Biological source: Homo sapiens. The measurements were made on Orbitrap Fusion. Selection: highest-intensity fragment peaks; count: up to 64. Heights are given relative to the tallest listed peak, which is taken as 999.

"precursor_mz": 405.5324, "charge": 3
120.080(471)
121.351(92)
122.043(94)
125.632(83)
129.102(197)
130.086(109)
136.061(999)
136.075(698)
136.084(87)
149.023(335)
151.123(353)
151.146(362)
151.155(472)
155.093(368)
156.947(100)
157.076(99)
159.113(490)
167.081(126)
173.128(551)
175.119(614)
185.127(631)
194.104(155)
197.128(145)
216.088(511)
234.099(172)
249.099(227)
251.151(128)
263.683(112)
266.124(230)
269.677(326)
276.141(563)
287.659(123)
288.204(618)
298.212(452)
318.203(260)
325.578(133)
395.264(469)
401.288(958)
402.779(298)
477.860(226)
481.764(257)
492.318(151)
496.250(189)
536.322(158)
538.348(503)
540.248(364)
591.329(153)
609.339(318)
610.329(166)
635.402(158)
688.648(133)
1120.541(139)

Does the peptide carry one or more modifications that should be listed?
Yes, it bears phosphorylation on S4.

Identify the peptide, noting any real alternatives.
1. HQFS[Phospho]PHILR - 99%

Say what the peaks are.
imm(F) 120.080, y1 175.119, b2-NH3 249.099, b2 266.124, y4 2+ 269.677, y2 288.204, y5 2+ 318.203, y3 401.288, y4 538.348, y5 635.402

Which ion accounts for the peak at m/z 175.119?
The signal at m/z 175.119 corresponds to y1, namely the last residue (R), charge 1+.

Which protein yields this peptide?
Coiled-coil domain-containing protein 71L (CCDC71L, Q8N9Z2), residues 86 to 94.

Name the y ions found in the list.
y1, y2, y3, y4 and y5.